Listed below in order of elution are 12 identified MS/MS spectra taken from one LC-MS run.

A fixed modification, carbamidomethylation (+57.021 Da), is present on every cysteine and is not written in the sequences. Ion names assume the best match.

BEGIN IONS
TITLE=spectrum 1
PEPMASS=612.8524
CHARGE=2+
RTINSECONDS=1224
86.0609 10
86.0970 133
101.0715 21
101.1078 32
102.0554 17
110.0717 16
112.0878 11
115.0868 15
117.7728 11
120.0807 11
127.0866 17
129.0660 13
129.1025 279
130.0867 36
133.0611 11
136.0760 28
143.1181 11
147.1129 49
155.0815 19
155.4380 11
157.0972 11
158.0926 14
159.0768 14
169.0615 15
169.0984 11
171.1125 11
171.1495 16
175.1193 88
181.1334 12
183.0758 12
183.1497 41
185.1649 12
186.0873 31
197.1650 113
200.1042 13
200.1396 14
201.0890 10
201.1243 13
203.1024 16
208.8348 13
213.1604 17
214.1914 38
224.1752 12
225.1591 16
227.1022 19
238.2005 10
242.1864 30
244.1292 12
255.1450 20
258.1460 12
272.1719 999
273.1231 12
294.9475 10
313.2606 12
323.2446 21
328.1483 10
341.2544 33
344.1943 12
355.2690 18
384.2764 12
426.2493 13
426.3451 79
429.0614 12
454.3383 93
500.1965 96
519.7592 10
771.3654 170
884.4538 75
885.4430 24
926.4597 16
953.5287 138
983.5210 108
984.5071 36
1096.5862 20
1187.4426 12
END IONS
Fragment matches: {"y2": 272.1719, "y7": 771.3654, "b9": 953.5287, "L/I immonium": 86.0970, "y9": 983.5210, "int(PETGD)": 500.1965, "b4": 454.3383, "y1": 175.1193, "a4": 426.3451, "y8": 884.4538, "a2": 214.1914, "b3": 341.2544, "a1": 101.1078, "b2": 242.1864, "b3-H2O": 323.2446, "y2-NH3": 255.1450, "int(PE)": 227.1022, "E immonium": 102.0554, "int(IV)": 213.1604, "b2-NH3": 225.1591, "int(TG)": 159.0768, "y1-NH3": 158.0926, "b2-H2O": 224.1752, "int(IV-CO)": 185.1649, "a3": 313.2606, "R-NH3 immonium": 112.0878, "int(PET)": 328.1483}
Peptide: KIVLPETGDPR (0.99)
Theoretical neutral mass: 1223.6874 Da; Backbone bonds with an ion: 5 of 10; Protein: Phosphate acetyltransferase (pta, B0M9X1); Location: 17-27; Taxon: Anaerostipes caccae; Order taken from the database: K1-I2, P5-D9

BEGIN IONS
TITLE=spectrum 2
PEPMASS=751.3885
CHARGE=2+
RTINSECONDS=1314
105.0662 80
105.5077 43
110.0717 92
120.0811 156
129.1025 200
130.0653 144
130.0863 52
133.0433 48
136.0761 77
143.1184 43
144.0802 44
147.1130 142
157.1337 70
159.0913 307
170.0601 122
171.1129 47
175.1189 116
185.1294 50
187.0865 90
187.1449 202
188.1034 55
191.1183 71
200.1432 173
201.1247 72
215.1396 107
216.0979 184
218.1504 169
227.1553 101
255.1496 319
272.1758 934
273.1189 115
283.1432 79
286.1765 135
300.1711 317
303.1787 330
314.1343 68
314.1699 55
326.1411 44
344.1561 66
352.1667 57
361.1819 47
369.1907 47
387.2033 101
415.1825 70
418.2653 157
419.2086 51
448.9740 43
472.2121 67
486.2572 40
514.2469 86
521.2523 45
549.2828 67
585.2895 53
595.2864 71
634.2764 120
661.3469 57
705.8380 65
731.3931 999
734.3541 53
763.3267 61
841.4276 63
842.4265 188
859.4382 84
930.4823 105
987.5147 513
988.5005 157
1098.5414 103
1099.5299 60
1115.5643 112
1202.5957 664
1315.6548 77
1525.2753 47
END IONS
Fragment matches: {"y7": 731.3931, "a2": 272.1758, "y12": 1202.5957, "y10": 987.5147, "b2": 300.1711, "W immonium": 159.0913, "y1-H2O": 129.1025, "y8-NH3": 842.4265, "int(SQ)": 216.0979, "y2": 218.1504, "y4": 418.2653, "y1": 147.1130, "int(SQG)": 273.1189, "y11": 1115.5643, "y9": 930.4823, "y11-NH3": 1098.5414, "b3": 387.2033, "int(PTDTV)": 514.2469, "y8": 859.4382, "y2-NH3": 201.1247, "int(PTDT)": 415.1825, "int(PTD)": 314.1343, "y11-H2O^2": 549.2828, "int(SQGA)": 344.1561, "y8-H2O": 841.4276, "int(SQ-CO)": 188.1034, "int(PTDTVA)": 585.2895, "y1-NH3": 130.0863, "int(VA)": 171.1129, "b3-H2O": 369.1907, "int(VA-CO)": 143.1184}
Peptide: WLSQGAQPTDTVAK (0.99)
Theoretical neutral mass: 1500.7573 Da; Backbone bonds with an ion: 9 of 13; Protein: Small ribosomal subunit protein bS16 (rpsP, B0MJ60); Location: 64-77; Taxon: Anaerostipes caccae; Order taken from the database: W1-L2, P8-D10, T11-V12

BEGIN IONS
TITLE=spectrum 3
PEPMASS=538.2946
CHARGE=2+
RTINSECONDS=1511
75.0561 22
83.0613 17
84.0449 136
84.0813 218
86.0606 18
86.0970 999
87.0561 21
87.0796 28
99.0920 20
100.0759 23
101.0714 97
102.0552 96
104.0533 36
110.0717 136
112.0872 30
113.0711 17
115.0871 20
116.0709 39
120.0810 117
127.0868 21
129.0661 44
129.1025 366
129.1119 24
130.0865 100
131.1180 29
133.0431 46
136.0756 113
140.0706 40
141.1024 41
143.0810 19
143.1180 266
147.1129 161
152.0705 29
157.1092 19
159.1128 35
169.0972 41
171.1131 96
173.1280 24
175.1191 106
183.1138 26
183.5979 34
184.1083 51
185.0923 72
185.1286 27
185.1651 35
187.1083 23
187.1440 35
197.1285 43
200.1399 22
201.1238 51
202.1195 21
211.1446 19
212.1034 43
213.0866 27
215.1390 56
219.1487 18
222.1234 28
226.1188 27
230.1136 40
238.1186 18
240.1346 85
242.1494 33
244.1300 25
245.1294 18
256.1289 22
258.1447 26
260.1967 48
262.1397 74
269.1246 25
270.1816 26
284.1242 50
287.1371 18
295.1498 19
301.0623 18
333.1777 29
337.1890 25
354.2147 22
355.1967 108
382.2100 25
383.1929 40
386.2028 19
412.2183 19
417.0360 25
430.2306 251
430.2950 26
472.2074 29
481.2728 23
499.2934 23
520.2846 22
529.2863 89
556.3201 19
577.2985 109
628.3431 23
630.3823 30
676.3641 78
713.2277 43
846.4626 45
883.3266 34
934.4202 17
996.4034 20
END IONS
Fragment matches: {"L/I immonium": 86.0970, "y1-H2O": 129.1025, "int(GI-CO)": 143.1180, "y4": 430.2306, "K-NH3 immonium": 84.0813, "y1": 147.1129, "Q-NH3 immonium": 84.0449, "F immonium": 120.0810, "y5": 577.2985, "y1-NH3": 130.0865, "a1": 101.0714, "int(GI)": 171.1131, "prec-H2O^2": 529.2863, "y6": 676.3641, "y2": 262.1397, "int(PAD)": 284.1242, "b2-H2O": 212.1034, "int(PA)": 169.0972, "int(PA-CO)": 141.1024, "b4-NH3": 383.1929, "b2": 230.1136, "y3": 333.1777, "b2-NH3": 213.0866, "int(GIV)": 270.1816, "b3-H2O": 269.1246, "b4-H2O": 382.2100, "y2-H2O": 244.1300, "b6-H2O": 628.3431, "b5": 499.2934, "b5-H2O": 481.2728, "a2": 202.1195, "y4-H2O": 412.2183, "int(FP)": 245.1294, "b3": 287.1371}
Peptide: QTGIVFPADK (0.99)
Theoretical neutral mass: 1074.5710 Da; Backbone bonds with an ion: 8 of 9; Protein: Oxidoreductase, NAD-binding domain protein (ANACAC_00074, B0M947); Location: 316-325; Taxon: Anaerostipes caccae; Order taken from the database: Q1-T2

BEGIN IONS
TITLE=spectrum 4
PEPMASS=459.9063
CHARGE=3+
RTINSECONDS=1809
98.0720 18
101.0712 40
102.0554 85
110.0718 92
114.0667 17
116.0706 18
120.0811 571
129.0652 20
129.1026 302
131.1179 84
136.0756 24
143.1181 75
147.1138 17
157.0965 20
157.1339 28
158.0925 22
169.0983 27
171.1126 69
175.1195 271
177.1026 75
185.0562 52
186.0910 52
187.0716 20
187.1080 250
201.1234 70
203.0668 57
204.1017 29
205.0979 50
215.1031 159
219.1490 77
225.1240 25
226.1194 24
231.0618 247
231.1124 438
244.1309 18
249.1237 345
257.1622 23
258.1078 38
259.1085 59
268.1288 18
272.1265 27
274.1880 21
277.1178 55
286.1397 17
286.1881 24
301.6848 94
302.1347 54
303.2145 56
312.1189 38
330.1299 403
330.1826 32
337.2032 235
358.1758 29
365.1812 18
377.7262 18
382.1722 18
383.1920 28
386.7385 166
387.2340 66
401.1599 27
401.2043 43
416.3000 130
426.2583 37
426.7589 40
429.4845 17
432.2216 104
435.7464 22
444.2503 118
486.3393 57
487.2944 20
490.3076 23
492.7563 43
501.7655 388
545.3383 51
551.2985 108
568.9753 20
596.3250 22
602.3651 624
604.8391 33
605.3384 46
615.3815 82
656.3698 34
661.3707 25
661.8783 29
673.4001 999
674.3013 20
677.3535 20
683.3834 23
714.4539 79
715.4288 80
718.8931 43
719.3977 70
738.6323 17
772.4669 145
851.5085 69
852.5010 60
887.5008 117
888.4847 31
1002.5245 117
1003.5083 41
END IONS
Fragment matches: {"y6": 673.4001, "y5": 602.3651, "F immonium": 120.0811, "int(VDD)": 330.1299, "y9^2": 501.7655, "a2": 249.1237, "y1": 175.1195, "int(VD-CO)": 187.1080, "int(DD)": 231.0618, "y6^2": 337.2032, "y7^2": 386.7385, "int(VD)": 215.1031, "y7": 772.4669, "y3": 416.3000, "y8^2": 444.2503, "y8": 887.5008, "y9": 1002.5245, "y10^2": 551.2985, "y5^2": 301.6848, "a1": 102.0554, "int(VA-CO)": 143.1181, "int(VA)": 171.1126, "b2-H2O": 259.1085, "int(DD-CO)": 203.0668, "y2": 303.2145, "b2": 277.1178, "y4": 545.3383, "y9-H2O^2": 492.7563, "int(AG-CO)": 101.0712, "int(AGE)": 258.1078, "y6-NH3": 656.3698, "b3-H2O": 358.1758, "y2-NH3": 286.1881, "y1-NH3": 158.0925, "int(GE)": 187.0716, "int(AG)": 129.0652, "int(DVA)": 286.1397}
Peptide: EFVDDVAGEIKR (0.99)
Theoretical neutral mass: 1376.6936 Da; Backbone bonds with an ion: 10 of 11; Protein: Methionine--tRNA ligase (metG, B0MFJ8); Location: 70-81; Taxon: Anaerostipes caccae; Order taken from the database: E1-F2

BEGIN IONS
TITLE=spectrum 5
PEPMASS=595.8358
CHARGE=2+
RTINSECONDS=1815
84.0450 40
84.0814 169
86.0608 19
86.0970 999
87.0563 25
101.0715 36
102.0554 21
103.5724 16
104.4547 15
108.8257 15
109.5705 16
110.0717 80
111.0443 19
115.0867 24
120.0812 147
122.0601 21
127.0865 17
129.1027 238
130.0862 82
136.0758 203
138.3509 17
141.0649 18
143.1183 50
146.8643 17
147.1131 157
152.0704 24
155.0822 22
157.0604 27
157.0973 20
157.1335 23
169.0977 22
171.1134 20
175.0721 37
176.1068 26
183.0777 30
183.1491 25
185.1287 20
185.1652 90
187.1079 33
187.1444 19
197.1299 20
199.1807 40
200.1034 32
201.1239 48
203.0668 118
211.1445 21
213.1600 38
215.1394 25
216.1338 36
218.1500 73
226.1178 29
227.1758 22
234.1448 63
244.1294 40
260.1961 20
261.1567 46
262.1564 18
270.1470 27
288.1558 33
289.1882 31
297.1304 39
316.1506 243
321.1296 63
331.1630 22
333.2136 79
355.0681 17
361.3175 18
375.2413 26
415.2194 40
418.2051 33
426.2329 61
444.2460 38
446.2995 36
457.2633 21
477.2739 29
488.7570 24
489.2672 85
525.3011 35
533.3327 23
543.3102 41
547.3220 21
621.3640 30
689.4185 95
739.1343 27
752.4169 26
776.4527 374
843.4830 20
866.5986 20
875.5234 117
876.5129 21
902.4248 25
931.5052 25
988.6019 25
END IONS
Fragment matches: {"L/I immonium": 86.0970, "y8": 776.4527, "b3": 316.1506, "y1-H2O": 129.1027, "K-NH3 immonium": 84.0814, "y1": 147.1131, "b2": 203.0668, "y9": 875.5234, "y7": 689.4185, "int(LV-CO)": 185.1652, "y1-NH3": 130.0862, "y3": 333.2136, "y2": 234.1448, "int(SI)": 201.1239, "y11-H2O^2": 543.3102, "int(VSG)": 244.1294, "b4": 415.2194, "int(LV)": 213.1600, "a2": 175.0721, "y4": 446.2995, "y2-H2O": 216.1338, "int(VS)": 187.1079, "a3": 288.1558, "int(VSG-H2O)": 226.1178, "y10": 988.6019, "y5": 533.3327, "int(VS-H2O)": 169.0977, "int(SGVS)": 331.1630, "int(GV)": 157.0973}
Peptide: SDLVSGVSIVSK (0.99)
Theoretical neutral mass: 1189.6554 Da; Backbone bonds with an ion: 9 of 11; Protein: Beta sliding clamp (dnaN, B0MGR3); Location: 8-19; Taxon: Anaerostipes caccae; Order taken from the database: S1-D2, G6-V7

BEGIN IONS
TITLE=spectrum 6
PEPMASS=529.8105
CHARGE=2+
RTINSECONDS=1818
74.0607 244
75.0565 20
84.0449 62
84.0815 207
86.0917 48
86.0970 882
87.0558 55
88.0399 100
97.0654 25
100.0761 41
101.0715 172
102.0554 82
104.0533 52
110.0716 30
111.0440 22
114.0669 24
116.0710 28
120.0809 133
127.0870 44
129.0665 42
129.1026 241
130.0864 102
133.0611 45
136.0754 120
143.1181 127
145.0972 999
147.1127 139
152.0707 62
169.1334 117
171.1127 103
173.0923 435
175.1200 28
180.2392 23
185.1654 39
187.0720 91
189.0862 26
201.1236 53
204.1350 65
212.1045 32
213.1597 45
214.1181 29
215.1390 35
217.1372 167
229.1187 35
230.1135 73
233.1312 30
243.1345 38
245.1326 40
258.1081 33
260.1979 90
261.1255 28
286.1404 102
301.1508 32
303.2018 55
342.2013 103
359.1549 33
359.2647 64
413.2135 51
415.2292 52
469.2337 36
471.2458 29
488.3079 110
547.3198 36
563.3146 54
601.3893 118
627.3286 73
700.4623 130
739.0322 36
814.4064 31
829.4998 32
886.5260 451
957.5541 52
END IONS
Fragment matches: {"a2": 145.0972, "L/I immonium": 86.0970, "y8": 886.5260, "b2": 173.0923, "a1": 74.0607, "y1-H2O": 129.1026, "K-NH3 immonium": 84.0815, "int(AG-CO)": 101.0715, "y1": 147.1127, "y6": 700.4623, "y5": 601.3893, "y4": 488.3079, "int(EVI)": 342.2013, "y1-NH3": 130.0864, "int(GEV)": 286.1404, "int(GE)": 187.0720, "y2": 260.1979, "E immonium": 102.0554, "b3": 230.1135, "y3": 359.2647, "E-H2O immonium": 84.0449, "int(EV-CO)": 201.1236, "y9": 957.5541, "int(VI)": 213.1597, "int(AG)": 129.0665, "int(VI-CO)": 185.1654, "int(IE)": 243.1345, "int(EV)": 229.1187, "int(IE-CO)": 215.1390, "b4": 359.1549, "int(AGE)": 258.1081, "b3-H2O": 212.1045, "y7": 829.4998, "int(EVIE)": 471.2458}
Peptide: TAGEVIEVLK (0.99)
Theoretical neutral mass: 1057.6019 Da; Backbone bonds with an ion: 9 of 9; Protein: PTS system fructose-specific EIIABC component (fruA, B0MEG1); Location: 138-147; Taxon: Anaerostipes caccae; Order taken from the database: none

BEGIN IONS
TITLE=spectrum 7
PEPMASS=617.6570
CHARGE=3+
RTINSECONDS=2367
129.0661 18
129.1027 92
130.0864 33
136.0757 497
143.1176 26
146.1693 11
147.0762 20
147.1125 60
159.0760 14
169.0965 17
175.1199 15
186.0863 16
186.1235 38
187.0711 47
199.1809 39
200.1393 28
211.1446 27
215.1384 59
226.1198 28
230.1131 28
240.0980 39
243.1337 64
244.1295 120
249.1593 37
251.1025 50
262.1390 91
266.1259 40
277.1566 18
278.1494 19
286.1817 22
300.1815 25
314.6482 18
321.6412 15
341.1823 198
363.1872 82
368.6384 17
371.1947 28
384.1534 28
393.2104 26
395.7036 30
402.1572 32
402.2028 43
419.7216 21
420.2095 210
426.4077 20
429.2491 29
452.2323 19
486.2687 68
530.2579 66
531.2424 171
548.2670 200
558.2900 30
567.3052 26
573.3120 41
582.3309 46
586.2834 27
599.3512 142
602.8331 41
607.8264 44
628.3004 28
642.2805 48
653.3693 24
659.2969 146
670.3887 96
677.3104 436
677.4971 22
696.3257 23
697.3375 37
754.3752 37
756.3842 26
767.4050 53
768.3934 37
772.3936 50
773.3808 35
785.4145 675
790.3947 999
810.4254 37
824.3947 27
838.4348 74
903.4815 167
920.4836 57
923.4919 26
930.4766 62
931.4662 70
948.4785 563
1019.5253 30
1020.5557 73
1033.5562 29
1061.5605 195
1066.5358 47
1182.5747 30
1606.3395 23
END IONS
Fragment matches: {"y7": 790.3947, "b8": 785.4145, "b9": 948.4785, "Y immonium": 136.0757, "y6": 677.3104, "y4": 420.2095, "y5": 548.2670, "b10": 1061.5605, "y5-NH3": 531.2424, "y8": 903.4815, "y6-H2O": 659.2969, "b6": 599.3512, "y2-H2O": 244.1295, "b7": 670.3887, "y1-H2O": 129.1027, "y2": 262.1390, "y3": 363.1872, "b5": 486.2687, "y5-H2O": 530.2579, "int(LE)": 243.1337, "b9-H2O": 930.4766, "y1": 147.1125, "int(LE-CO)": 215.1384, "a9": 920.4836, "b8-H2O": 767.4050, "y9": 1066.5358, "int(AD)": 187.0711, "b6-NH3": 582.3309, "y4-H2O": 402.2028, "y5-NH3^2": 266.1259, "int(YI-CO)": 249.1593, "b8-NH3": 768.3934, "y1-NH3": 130.0864, "y7^2": 395.7036, "b4": 429.2491, "b2": 200.1393, "int(LEQ)": 371.1947, "int(TQ)": 230.1131, "b8^2": 393.2104, "b6^2": 300.1815, "b7-NH3": 653.3693, "int(YI)": 277.1566, "int(QG)": 186.0863, "int(GT)": 159.0760}
Peptide: KATQGLADYILEQGTDK (0.99)
Theoretical neutral mass: 1849.9422 Da; Backbone bonds with an ion: 14 of 16; Protein: Phosphoglucomutase (ANACAC_02851, B0MH89); Location: 67-83; Taxon: Anaerostipes caccae; Order taken from the database: K1-A2, T3-Q4

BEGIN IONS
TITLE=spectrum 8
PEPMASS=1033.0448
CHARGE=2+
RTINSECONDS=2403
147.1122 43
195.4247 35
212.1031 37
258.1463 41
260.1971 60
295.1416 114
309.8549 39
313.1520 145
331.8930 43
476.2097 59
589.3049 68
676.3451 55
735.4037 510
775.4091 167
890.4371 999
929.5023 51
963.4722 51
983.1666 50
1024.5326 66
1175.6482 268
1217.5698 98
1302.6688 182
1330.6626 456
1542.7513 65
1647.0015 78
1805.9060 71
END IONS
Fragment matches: {"b8": 890.4371, "y6": 735.4037, "b12": 1330.6626, "y10": 1175.6482, "a12": 1302.6688, "b7": 775.4091, "int(PNT)": 313.1520, "int(PNT-H2O)": 295.1416, "b11": 1217.5698, "prec-NH3^2": 1024.5326, "y2": 260.1971, "b6": 676.3451, "y1": 147.1122, "int(PN)": 212.1031}
Peptide: ARDVYAVDPETIPNTYLK (0.90)
Theoretical neutral mass: 2064.0528 Da; Backbone bonds with an ion: 7 of 17; Protein: Maltose-6'-phosphate glucosidase MalH (malH, B0MHY0); Location: 275-292; Taxon: Anaerostipes caccae; Order taken from the database: A1-A6, P9-T11, P13-Y16

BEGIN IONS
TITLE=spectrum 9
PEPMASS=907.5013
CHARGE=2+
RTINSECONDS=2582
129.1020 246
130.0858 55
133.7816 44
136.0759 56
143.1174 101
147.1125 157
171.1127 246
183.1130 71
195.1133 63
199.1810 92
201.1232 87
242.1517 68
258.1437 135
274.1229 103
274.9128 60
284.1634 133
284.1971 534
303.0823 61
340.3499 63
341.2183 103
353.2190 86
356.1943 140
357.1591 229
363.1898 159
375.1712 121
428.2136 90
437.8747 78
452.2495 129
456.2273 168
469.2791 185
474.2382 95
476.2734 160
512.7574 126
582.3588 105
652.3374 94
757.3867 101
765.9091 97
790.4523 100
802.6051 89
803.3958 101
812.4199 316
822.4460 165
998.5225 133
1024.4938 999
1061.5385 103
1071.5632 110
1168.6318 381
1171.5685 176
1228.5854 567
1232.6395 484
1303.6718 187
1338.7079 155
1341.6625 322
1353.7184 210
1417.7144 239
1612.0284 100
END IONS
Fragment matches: {"b3": 284.1971, "y10": 1232.6395, "y10-CH4SO": 1168.6318, "y1-H2O": 129.1020, "b2": 171.1127, "y12": 1417.7144, "y12-CH4SO": 1353.7184, "y11": 1303.6718, "y14^2": 822.4460, "y4": 476.2734, "y3": 363.1898, "y1": 147.1125, "b12": 1338.7079, "y2-H2O": 258.1437, "y8": 998.5225, "b6": 582.3588, "int(LIN)": 341.2183, "y13-NH3^2": 757.3867, "a2": 143.1174, "y13^2": 765.9091, "y11^2": 652.3374, "Y immonium": 136.0759, "y1-NH3": 130.0858}
Peptide: GILINAPHYM(+15.99)IVLSEK (0.99)
Theoretical neutral mass: 1812.9808 Da; Backbone bonds with an ion: 9 of 15; Protein: Nitroreductase family protein (ANACAC_00988, B0MBG7); Location: 69-84; Taxon: Anaerostipes caccae; Order taken from the database: G1-I2, P7-H8, Y9-V12, S14-E15

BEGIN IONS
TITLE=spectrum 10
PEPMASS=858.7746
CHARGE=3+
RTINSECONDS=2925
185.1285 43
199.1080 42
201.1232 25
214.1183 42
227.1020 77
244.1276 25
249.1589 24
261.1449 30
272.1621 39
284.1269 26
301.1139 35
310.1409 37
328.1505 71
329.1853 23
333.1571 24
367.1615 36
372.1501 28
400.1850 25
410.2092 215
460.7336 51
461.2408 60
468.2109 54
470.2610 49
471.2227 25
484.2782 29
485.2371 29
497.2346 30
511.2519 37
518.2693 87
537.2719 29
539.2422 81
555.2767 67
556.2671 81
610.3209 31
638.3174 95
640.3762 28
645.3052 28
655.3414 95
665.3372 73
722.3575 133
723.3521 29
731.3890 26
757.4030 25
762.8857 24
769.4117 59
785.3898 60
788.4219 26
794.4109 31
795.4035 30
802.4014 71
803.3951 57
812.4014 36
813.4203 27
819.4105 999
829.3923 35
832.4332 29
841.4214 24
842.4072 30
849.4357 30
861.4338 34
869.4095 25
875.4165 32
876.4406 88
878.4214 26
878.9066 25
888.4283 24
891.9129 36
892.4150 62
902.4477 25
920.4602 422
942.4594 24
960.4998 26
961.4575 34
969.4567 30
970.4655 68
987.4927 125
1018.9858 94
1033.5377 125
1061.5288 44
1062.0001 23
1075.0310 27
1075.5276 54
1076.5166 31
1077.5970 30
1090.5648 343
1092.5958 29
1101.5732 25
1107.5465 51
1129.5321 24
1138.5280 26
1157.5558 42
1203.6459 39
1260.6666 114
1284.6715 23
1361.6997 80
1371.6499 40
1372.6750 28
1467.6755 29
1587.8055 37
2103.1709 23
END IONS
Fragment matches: {"y8": 819.4105, "y9": 920.4602, "y11": 1090.5648, "y8^2": 410.2092, "y7": 722.3575, "b10": 987.4927, "y10": 1033.5377, "y13": 1260.6666, "b7-NH3": 638.3174, "b7": 655.3414, "y5": 518.2693, "b6": 556.2671, "b6-NH3": 539.2422, "y14": 1361.6997, "int(PE)": 227.1020, "y6": 665.3372, "b8": 802.4014, "int(PET)": 328.1505, "b10-NH3": 970.4655, "int(PETGLG)": 555.2767, "y4": 461.2408, "b8-NH3": 785.3898, "b5-NH3": 468.2109, "y9^2": 460.7336, "b2": 185.1285, "int(TP)": 199.1080, "b14": 1371.6499, "int(TGL)": 272.1621, "y12": 1203.6459, "int(PET-H2O)": 310.1409, "y16": 1587.8055, "int(ADN)": 301.1139, "y16^2": 794.4109, "y17-H2O^2": 849.4357, "b9-NH3": 842.4072, "b5": 485.2371, "y11-NH3^2": 537.2719, "int(AADN)": 372.1501, "y9-H2O": 902.4477, "int(DNAV)": 400.1850, "int(FGQ)": 333.1571, "b9-H2O": 841.4214}
Peptide: LAADNAVFGQPETGLGITPGFGGTQR (0.99)
Theoretical neutral mass: 2573.2874 Da; Backbone bonds with an ion: 17 of 25; Protein: short-chain-enoyl-CoA hydratase (crt, E6MHW1); Location: 120-145; Taxon: Pseudoramibacter alactolyticus; Order taken from the database: L1-A2, A3-N5, G9-Q10, P11-E12, G23-R26

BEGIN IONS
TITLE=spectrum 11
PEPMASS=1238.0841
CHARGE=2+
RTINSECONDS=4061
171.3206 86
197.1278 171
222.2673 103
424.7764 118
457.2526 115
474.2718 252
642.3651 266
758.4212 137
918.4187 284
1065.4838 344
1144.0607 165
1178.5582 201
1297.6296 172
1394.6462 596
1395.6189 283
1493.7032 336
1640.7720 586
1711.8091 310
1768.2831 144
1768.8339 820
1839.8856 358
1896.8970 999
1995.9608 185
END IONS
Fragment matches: {"y18": 1896.8970, "y16": 1768.8339, "y12": 1394.6462, "y14": 1640.7720, "y17": 1839.8856, "y9": 1065.4838, "y13": 1493.7032, "y15": 1711.8091, "y8": 918.4187, "y10": 1178.5582, "y19": 1995.9608, "b14": 1297.6296}
Peptide: AYSSAVGAGAFVSEIFGEEADELR (0.90)
Theoretical neutral mass: 2474.1601 Da; Backbone bonds with an ion: 11 of 23; Protein: Adenylosuccinate synthetase (purA, B0MBL3); Location: 266-289; Taxon: Anaerostipes caccae; Order taken from the database: A1-A5, S13-E14, G17-R24

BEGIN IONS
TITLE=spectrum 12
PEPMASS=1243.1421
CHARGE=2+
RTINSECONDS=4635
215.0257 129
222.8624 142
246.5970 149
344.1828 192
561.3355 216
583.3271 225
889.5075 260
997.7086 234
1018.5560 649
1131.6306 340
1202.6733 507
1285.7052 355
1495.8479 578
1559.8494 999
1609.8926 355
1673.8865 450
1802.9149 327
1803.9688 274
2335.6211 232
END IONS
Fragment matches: {"y14": 1559.8494, "y9": 1018.5560, "y14-CH4SO": 1495.8479, "y11": 1202.6733, "y15": 1673.8865, "y15-CH4SO": 1609.8926, "y12-CH4SO": 1285.7052, "y10": 1131.6306, "y16": 1802.9149, "y8": 889.5075, "y5": 561.3355}
Peptide: LYSYGVENPIM(+15.99)AIENLTATTLR (0.90)
Theoretical neutral mass: 2484.2570 Da; Backbone bonds with an ion: 8 of 21; Protein: SPFH/Band 7/PHB domain protein (ANACAC_00235, B0M9L6); Location: 83-104; Taxon: Anaerostipes caccae; Order taken from the database: L1-V6, P9-M11, N15-T17, A18-R22

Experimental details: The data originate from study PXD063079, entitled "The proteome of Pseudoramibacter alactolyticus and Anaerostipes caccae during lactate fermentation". Species listed for the study: Anaerostipes caccae and Pseudoramibacter alactolyticus. Mid-exponential cell pellets lysed by bead beating in deoxycholate/B-PER, TCA precipitation, reduction/alkylation, trypsin digestion, C18 tip cleanup; label-free nanoLC-MS/MS on Q Exactive, C18, positive mode, Top10 DDA. Recorded for this sample: material: cells; time: mid-exponential phase. Enzymatic digestion was performed using trypsin. Fragmentation: HCD; instrument: Q Exactive.